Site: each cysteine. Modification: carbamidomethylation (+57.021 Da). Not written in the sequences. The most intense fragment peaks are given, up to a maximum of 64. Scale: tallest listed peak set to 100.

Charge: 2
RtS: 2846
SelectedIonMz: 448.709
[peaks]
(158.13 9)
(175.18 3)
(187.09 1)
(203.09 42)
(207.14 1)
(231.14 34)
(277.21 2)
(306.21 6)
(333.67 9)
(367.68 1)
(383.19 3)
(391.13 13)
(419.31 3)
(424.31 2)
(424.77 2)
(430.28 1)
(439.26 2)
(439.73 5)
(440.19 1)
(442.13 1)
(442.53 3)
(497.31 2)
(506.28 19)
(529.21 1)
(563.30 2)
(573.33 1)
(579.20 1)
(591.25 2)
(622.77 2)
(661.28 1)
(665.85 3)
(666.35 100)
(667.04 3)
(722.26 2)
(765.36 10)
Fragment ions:
175.18,y1
306.21,y2
419.31,y3
506.28,y4
666.35,y5
333.67,y5^2
765.36,y6
383.19,y6^2
231.14,b2
391.13,b3
591.25,b5
722.26,b6
158.13,y1-NH3
203.09,a2
439.73,prec-H2O^2
Best match: MVCSLMR
Confidence: near certain
Other contenders: none
Modified residues: only the fixed ones; Monoisotopic mass: 895.4078 Da; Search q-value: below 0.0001; From protein: Small ribosomal subunit protein uS7 domain-containing protein (AB1Y20_010443, A0AB34IPS4); Position in protein: 63-69; Species: Prymnesium parvum; Stretches of unproven order: none

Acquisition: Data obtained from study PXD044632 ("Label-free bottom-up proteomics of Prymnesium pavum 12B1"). Sample origin: Prymnesium parvum. Sample details: strain: 12B1; material: lyophilized cell pellet; extract: tryptic peptides (urea/SDS lysate). The digesting enzyme was trypsin. The instrument was Orbitrap Fusion, and the fragmentation method was CID. Fragment masses are of low resolution, good to about 0.5 m/z.